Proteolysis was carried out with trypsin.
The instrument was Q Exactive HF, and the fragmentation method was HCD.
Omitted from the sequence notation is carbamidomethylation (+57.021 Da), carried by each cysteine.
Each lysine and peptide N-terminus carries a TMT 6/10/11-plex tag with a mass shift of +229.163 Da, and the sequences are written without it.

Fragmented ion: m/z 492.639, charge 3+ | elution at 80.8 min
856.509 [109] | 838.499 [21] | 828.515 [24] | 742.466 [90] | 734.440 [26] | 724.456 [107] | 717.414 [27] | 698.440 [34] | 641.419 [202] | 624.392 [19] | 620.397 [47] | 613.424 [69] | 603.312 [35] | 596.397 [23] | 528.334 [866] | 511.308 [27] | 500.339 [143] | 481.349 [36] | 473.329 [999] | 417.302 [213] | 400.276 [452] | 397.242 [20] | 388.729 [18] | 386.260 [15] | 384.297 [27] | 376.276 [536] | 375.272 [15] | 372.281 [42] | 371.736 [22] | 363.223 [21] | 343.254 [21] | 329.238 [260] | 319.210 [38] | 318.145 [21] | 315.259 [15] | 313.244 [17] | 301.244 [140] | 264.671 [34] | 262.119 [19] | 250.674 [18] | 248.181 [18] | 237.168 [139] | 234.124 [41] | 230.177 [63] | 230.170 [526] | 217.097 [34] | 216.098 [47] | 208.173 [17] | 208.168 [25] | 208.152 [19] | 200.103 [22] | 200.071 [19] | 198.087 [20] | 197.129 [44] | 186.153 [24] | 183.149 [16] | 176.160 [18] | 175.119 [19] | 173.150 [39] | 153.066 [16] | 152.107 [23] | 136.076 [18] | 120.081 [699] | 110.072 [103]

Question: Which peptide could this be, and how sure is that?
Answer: VAQLTNFPK, 99%

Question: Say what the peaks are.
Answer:
ion	m/z
y1	376.28
y2	473.33
y2++	237.17
y3	620.40
y4	734.44
b1	329.24
b2	400.28
b3	528.33
b4	641.42
b5	742.47
b6	856.51
y4-NH3	717.41
b3-NH3	511.31
b4-NH3	624.39
b5-H2O	724.46
b6-H2O	838.50
a1	301.24
a2	372.28
a3	500.34
a4	613.42
a6	828.52
int(TN-H2O)	198.09
int(AQ)	200.10
int(TN)	216.10
int(NF-CO)	234.12
int(NF)	262.12
imm(F)	120.08
cleaved tag	230.17

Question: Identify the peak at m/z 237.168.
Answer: The peak at m/z 237.168 is the ion y2++, which here means the last 2 residues (PK), charge 2+.

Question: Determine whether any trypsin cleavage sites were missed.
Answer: None.

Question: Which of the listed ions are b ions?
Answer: b1, b2, b3, b4, b5 and b6.